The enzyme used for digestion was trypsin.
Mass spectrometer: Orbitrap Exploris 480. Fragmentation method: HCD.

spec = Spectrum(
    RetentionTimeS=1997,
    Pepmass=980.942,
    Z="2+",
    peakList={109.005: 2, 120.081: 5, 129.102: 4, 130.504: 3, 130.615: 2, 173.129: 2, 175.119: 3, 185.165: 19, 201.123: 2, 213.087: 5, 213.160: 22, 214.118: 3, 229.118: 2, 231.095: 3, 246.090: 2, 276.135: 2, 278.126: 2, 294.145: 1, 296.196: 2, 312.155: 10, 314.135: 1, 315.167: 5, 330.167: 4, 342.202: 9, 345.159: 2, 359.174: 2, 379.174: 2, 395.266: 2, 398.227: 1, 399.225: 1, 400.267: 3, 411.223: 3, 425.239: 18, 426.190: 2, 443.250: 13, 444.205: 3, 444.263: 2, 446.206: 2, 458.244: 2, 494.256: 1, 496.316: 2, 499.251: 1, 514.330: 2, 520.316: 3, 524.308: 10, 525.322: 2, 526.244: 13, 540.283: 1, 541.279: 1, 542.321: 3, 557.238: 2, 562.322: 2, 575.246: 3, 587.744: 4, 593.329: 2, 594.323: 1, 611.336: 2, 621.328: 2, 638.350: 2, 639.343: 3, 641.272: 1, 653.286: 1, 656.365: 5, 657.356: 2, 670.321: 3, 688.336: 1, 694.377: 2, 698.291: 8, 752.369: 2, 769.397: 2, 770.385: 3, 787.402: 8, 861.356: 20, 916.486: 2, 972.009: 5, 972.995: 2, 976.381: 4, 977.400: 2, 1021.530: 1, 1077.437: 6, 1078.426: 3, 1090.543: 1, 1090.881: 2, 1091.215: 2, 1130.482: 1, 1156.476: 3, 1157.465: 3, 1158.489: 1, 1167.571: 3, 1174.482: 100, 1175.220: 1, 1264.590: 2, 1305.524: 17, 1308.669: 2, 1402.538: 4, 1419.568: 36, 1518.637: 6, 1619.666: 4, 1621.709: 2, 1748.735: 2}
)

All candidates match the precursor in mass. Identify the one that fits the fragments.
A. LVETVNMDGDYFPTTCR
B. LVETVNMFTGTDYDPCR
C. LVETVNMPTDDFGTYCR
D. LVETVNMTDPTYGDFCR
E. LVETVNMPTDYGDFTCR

E
Number of matched b and y ions: 16 for A, 15 for B, 18 for C, 16 for D and 22 for E.

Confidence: 99%
Assigned peaks:
120.081	immonium F
173.129	internal TV-28
175.119	y(1)
185.165	a(2)
201.123	internal TV
213.087	internal ET-18
213.160	b(2)
214.118	internal VN
229.118	internal VE
231.095	internal ET
246.090	internal NM
278.126	y(2)
312.155	internal VET-18
314.135	internal PTD
315.167	internal TVN
330.167	internal VET
342.202	b(3)
345.159	internal VNM
379.174	y(3)
425.239	b(4)-18
443.250	b(4)
444.205	internal ETVN
446.206	internal TVNM
524.308	b(5)-18
526.244	y(4)
542.321	b(5)
587.744	y(10)^2
638.350	b(6)-18
639.343	b(6)-17
641.272	y(5)
656.365	b(6)
698.291	y(6)
769.397	b(7)-18
787.402	b(7)
861.356	y(7)
976.381	y(8)
1077.437	y(9)
1156.476	y(10)-18
1157.465	y(10)-17
1174.482	y(10)
1305.524	y(11)
1402.538	y(12)-17
1419.568	y(12)
1518.637	y(13)
1619.666	y(14)
1748.735	y(15)